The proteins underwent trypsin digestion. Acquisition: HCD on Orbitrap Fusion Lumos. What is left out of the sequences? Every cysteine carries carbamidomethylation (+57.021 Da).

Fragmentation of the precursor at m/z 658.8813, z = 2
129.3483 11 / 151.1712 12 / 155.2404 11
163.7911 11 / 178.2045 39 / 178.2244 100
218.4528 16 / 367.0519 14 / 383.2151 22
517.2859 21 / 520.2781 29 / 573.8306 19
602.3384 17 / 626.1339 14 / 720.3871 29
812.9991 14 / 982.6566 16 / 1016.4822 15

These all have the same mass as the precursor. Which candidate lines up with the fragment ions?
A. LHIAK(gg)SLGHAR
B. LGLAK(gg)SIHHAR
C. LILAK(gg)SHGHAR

Choice B (LGLAK(gg)SIHHAR). Count of matched b and y ions: 2 for A, 6 for B and 2 for C.

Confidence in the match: high, 99%
Marked peaks: 383.22 = y3; 517.29 = y8^2; 520.28 = y4; 573.83 = y9^2; 602.34 = y10^2; 720.39 = y6